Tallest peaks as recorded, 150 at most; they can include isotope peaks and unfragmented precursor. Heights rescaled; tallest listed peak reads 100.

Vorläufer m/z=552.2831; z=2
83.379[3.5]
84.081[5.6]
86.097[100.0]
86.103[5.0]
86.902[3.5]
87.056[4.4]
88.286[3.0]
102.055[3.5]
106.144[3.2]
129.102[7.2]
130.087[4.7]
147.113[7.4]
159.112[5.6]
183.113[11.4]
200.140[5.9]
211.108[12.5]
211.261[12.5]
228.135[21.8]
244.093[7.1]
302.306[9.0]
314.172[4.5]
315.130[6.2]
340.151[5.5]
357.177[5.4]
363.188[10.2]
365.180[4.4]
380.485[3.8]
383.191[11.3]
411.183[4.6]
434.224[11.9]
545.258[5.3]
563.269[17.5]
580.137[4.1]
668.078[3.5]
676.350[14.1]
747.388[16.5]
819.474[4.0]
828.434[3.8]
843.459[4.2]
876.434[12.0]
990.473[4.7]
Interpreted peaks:
- y1 +K, 147.113
- y3 +SE, 363.188
- y4 +A, 434.224
- y5 +E, 563.269
- y6 +I, 676.350
- y7 +A, 747.388
- y8 +E, 876.434
- y9 +N, 990.473
- b2 +LN, 228.135
- b3 +E, 357.177
- y1-H2O, 129.102
- y1-NH3, 130.087
- y5-H2O, 545.258
- b2-NH3, 211.108
- b3-NH3, 340.151
- b4-NH3, 411.183
- a2, 200.140
- internal NE, 244.093
- internal EAI, 314.172
- internal NEA, 315.130
- immonium K-NH3, 84.081
- immonium L/I, 86.097
- immonium N, 87.056
- immonium E, 102.055
Putative peptide: LNEAIEASEK
Conf.: 0.99
Formula: C46H78N12O19
Theoretical neutral mass: 1102.5506 Da
Neutral mass: 1102.552 Da
Stretches of unproven order: S8-E9

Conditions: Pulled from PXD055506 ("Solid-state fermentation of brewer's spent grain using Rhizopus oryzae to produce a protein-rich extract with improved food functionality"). Species in the dataset: Hordeum vulgare and Rhizopus arrhizus. The sample: treatment: solid-state fermentation with Rhizopus oryzae; material: brewer's spent grain. For digestion, trypsin was used. The fragmentation method was HCD, and the measurements were made on Q Exactive HF.